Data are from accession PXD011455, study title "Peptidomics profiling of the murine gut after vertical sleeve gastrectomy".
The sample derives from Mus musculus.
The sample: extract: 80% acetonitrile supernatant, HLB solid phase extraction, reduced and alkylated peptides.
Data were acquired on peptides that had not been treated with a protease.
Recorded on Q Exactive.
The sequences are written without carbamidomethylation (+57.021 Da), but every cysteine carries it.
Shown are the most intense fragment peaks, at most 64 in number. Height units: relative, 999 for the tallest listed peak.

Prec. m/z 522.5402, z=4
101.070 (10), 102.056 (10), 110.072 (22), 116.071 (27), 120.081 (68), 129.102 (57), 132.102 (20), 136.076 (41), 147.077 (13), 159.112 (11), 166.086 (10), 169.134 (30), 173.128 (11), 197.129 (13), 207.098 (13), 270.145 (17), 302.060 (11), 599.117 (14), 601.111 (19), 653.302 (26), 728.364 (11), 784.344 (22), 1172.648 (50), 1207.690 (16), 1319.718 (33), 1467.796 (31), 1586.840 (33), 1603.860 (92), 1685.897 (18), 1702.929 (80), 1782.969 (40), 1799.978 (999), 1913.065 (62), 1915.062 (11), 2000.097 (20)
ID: SSIPVFQRGGTIVPRWMR (prob. 90%)
Mods: none | Theoretical neutral mass: 2086.1258 Da | Intensity explained: 77% | Backbone bonds with an ion: 5 of 17 | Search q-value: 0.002 | Species: Mus musculus | Residues whose order the peaks leave open: F6-R18
Ions assigned: 101.070: imm. Q, 120.081: imm. F, 147.077: a2, 169.134: int(PV-CO), 197.129: int(PV), 270.145: b3-H2O, 728.364: y5-NH3, 1586.840: y13-NH3, 1603.860: y13, 1685.897: y14-NH3, 1702.929: y14, 1782.969: y15-NH3, 1799.978: y15, 1913.065: y16, 2000.097: y17